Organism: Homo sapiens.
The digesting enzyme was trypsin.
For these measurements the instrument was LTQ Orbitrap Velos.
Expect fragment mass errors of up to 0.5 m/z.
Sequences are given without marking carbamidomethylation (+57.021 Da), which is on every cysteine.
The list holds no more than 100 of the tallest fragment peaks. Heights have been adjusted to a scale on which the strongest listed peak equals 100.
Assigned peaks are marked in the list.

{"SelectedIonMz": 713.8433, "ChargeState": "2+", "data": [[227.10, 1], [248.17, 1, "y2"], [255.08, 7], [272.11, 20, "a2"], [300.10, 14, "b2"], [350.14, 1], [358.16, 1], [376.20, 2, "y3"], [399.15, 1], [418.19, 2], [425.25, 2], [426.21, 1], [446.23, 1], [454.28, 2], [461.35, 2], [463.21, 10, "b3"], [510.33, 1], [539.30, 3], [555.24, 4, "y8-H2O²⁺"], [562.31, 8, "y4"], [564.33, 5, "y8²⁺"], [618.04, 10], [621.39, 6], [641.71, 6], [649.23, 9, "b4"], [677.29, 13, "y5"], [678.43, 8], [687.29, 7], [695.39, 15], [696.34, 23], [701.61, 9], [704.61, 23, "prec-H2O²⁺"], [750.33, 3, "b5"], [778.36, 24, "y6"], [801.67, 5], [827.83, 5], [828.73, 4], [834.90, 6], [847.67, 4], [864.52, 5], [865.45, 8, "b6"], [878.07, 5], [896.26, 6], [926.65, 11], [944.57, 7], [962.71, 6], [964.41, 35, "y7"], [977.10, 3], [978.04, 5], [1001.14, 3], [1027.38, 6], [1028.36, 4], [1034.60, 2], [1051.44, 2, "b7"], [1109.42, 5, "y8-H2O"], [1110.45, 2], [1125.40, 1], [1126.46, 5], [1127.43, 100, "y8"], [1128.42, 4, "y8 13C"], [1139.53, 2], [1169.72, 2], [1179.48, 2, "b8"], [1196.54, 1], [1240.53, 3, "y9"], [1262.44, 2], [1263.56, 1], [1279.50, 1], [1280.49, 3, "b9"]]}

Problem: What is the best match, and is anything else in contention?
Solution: WIYWTDWQTK 99%